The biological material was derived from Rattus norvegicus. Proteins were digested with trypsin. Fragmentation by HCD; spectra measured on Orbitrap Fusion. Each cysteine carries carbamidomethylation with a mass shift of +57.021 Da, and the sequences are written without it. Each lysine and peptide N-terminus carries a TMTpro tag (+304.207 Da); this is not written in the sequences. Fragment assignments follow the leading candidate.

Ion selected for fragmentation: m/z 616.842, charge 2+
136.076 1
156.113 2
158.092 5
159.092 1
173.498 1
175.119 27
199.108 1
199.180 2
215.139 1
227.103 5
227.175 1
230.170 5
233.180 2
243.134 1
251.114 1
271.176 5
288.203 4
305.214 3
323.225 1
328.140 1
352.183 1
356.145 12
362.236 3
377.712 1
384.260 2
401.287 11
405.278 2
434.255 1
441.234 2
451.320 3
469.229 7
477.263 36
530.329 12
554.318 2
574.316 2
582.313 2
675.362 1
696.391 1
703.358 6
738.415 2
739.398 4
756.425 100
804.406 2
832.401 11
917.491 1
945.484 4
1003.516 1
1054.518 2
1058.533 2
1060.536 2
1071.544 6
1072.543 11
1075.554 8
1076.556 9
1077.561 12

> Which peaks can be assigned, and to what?
m/z 175.119: y(1)
m/z 288.203: y(2)
m/z 401.287: y(3)
m/z 530.329: y(4)
m/z 756.425: y(6)
m/z 362.236: b(1)
m/z 477.263: b(2)
m/z 574.316: b(3)
m/z 703.358: b(4)
m/z 832.401: b(5)
m/z 945.484: b(6)
m/z 158.092: y(1)-17
m/z 271.176: y(2)-17
m/z 384.260: y(3)-17
m/z 738.415: y(6)-18
m/z 739.398: y(6)-17
m/z 675.362: a(4)
m/z 804.406: a(5)
m/z 917.491: a(6)
m/z 199.108: int(PE-28)
m/z 199.180: int(LL-28)
m/z 215.139: int(EL-28)
m/z 227.103: int(PE)
m/z 227.175: int(LL)
m/z 243.134: int(EL)
m/z 356.145: int(PEE)
m/z 469.229: int(PEEL)
m/z 582.313: int(PEELL)
m/z 305.214: tag ion

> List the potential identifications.
GDPEELLR
Match confidence: 99%

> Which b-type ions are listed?
b1, b2, b3, b4, b5 and b6.